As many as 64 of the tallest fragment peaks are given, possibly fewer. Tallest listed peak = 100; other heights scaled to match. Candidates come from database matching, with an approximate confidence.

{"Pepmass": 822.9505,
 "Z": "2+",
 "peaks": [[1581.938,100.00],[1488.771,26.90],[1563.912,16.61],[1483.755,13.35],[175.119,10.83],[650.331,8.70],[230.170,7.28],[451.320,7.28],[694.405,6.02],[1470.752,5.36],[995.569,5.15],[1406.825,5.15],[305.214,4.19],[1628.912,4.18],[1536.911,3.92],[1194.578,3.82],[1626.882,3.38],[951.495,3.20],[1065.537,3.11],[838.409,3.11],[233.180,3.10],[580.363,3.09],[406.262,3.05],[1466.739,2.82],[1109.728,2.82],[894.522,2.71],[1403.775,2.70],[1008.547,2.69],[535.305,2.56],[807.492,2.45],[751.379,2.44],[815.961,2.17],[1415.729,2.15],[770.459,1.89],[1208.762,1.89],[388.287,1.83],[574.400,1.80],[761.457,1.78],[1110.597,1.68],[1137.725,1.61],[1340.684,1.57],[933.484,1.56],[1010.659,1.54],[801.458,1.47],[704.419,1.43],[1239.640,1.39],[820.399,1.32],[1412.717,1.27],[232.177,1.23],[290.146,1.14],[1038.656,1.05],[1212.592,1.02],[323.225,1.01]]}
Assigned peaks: 451.320 is y1 +K[TMTpro]; 580.363 is y2 +E; 694.405 is y3 +N; 807.492 is y4 +L; 894.522 is y5 +S; 995.569 is y6 +T; 1110.597 is y7 +D; 1239.640 is y8 +E; 406.262 is b1 +[TMTpro]-T; 535.305 is b2 +E; 650.331 is b3 +D; 751.379 is b4 +T; 838.409 is b5 +S; 951.495 is b6 +L; 1065.537 is b7 +N; 1194.578 is b8 +E; 820.399 is b5-H2O; 933.484 is b6-H2O; 305.214 is intact tag
Possible peptides:
* [TMTpro]-TEDTSLNEK[TMTpro] - confident
Explained intensity: 22%; Backbone bonds with an ion: 8 of 8; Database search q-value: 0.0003; Source protein: F-actin-monooxygenase MICAL3 isoform X1 (LOC103064154, A0A9F2WFA3); Location: 393-401; Neutral mass: 1643.886 Da; Order not shown by the fragments: none

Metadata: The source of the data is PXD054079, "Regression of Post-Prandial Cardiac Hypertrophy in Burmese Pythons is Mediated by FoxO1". Biological source: Python bivittatus. Sample details: material: heart ventricle tissue; mixed: pooled feeding timepoints (TMT multiplex). The enzyme used for digestion was trypsin. What were the spectra measured on? Q Exactive HF-X. The peak lists were processed by MaxQuant, which moves fragments of known charge to their 1+ m/z.